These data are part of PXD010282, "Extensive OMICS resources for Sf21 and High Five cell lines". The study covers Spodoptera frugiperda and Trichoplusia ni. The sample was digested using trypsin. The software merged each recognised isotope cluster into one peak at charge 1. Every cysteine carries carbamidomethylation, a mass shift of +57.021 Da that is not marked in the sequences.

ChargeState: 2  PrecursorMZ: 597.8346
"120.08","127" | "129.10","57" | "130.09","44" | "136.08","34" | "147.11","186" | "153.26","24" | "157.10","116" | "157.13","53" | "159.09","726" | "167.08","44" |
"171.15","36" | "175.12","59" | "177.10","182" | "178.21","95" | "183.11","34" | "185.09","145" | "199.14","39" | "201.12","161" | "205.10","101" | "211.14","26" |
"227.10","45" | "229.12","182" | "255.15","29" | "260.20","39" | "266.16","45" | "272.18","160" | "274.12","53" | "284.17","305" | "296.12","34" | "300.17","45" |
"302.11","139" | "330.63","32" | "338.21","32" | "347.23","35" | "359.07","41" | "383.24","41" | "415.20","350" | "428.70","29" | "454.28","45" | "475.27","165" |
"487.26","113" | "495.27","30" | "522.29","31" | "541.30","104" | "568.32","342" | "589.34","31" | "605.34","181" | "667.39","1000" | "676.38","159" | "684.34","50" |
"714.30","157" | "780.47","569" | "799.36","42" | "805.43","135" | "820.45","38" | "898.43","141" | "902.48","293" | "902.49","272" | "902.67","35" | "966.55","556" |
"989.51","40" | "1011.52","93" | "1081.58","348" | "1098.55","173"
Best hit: IN(+0.98)WIVNAVHK
Match probability: 99%
PTMs: deamidation on N2 | Molecular formula: C56H87N15O14 | Calculated monoisotopic mass: 1193.6557 Da | Precursor mass error: -0.9 ppm | Share of listed intensity explained: 62% | Bond coverage: 9 of 9 | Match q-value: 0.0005 | Neutral mass: 1193.655 Da | Order not shown by the fragments: none
Fragment assignments:
129.10  y1-H2O
130.09  y1-NH3
147.11  y1
159.09  imm. W
201.12  a2
229.12  b2
266.16  y2-H2O
272.18  int(WI-CO)
274.12  int(N(+0.98)W-CO)
284.17  y2
300.17  int(WI)
302.11  int(N(+0.98)W)
383.24  y3
415.20  b3
454.28  y4
475.27  y8-NH3++
541.30  y9++
568.32  y5
667.39  y6
780.47  y7
966.55  y8
1081.58  y9